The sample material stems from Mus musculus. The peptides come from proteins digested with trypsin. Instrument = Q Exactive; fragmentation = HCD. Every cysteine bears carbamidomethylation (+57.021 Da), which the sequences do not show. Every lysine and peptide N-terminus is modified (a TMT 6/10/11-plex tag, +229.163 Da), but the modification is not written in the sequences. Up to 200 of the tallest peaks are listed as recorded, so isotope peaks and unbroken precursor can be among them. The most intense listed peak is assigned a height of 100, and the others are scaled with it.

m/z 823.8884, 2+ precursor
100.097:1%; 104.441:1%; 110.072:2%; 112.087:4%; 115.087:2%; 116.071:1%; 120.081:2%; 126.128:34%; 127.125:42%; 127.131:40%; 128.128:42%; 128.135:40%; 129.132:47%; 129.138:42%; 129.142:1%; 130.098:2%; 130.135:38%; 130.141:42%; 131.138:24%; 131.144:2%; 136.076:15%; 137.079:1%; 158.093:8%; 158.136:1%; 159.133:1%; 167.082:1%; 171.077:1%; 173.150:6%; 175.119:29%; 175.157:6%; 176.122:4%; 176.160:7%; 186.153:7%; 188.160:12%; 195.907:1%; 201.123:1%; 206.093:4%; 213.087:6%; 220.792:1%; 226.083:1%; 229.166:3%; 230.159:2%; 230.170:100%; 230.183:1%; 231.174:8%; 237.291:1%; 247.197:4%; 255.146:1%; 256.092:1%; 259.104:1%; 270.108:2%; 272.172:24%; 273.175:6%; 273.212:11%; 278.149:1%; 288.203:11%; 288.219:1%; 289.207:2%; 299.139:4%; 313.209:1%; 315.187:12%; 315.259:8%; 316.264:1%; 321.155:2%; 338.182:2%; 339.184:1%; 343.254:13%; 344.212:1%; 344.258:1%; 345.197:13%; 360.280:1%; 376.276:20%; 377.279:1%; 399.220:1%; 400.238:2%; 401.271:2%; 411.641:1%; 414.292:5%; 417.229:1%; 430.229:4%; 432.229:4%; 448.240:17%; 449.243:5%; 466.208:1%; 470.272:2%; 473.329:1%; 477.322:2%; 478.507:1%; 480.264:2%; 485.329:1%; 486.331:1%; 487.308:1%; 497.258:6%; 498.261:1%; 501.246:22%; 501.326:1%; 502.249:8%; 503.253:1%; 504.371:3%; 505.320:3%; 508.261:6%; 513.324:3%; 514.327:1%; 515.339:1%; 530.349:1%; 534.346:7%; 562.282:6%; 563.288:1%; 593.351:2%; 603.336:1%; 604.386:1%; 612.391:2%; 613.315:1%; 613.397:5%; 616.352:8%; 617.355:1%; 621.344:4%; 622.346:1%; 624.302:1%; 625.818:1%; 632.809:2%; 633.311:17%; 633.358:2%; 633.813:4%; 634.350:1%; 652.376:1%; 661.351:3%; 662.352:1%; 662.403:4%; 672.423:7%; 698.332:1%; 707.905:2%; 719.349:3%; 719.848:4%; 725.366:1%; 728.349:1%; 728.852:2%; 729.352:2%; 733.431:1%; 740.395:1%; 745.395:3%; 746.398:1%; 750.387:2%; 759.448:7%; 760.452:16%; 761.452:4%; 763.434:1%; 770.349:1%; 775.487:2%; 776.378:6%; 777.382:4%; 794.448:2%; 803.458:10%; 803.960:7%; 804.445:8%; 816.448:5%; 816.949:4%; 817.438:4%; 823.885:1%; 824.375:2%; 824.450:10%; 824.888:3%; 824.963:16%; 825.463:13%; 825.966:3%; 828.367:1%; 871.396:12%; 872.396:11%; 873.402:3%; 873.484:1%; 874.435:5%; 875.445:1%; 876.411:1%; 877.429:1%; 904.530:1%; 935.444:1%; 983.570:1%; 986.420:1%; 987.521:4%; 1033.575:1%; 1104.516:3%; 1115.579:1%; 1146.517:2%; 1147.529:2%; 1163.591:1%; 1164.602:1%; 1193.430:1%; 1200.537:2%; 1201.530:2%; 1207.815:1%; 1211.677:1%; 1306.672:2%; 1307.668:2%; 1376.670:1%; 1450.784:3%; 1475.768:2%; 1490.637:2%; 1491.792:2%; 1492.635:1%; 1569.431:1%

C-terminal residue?
R, arginine.

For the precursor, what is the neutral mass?
The calculation (m/z − 1.00728) × 2 returns 1645.762 Da.

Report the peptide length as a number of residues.
11 residues in total.

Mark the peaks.
  175.119 y1 +R
  338.182 y2 +Y
  501.246 y3 +Y
  770.349 y6 +GPD
  871.396 y7 +T
  986.420 y8 +D
  448.240 b1 +W[Dioxidation]
  562.282 b2 +N
  661.351 b3 +V
  776.378 b4 +D
  877.429 b5 +T
  1146.517 b8 +GPD
  158.093 y1-17
  321.155 y2-17
  633.358 a3
  823.885 prec^2
  270.108 int. GPD
  112.087 imm R-17
  136.076 imm Y
  230.170 intact tag
  126.128 reporter ion
  127.125 reporter ion
  127.131 reporter ion
  128.128 reporter ion
  128.135 reporter ion
  129.132 reporter ion
  129.138 reporter ion
  129.142 reporter ion
  130.135 reporter ion
  130.141 reporter ion
  131.138 reporter ion
  131.144 reporter ion
  137.079 imm Y M+1
  176.122 y1 M+1
  231.174 intact tag M+1
  339.184 y2 M+1
  449.243 b1 M+1
  502.249 y3 M+1
  503.253 y3 M+2
  563.288 b2 M+1
  662.352 b3 M+1
  777.382 b4 M+1
  872.396 y7 M+1
  873.402 y7 M+2
  1147.529 b8 M+1

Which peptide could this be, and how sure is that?
W[Dioxidation]NVDTGPDYYR [0.90]

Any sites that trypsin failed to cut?
Missed sites: 0.

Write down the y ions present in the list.
y1, y2, y3, y6, y7 and y8.

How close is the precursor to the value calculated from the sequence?
Computed m/z 823.8860, giving +2.9 ppm error.

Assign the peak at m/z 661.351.
m/z 661.351 corresponds to b3, i.e. the first 3 residues (WNV), charge 1+.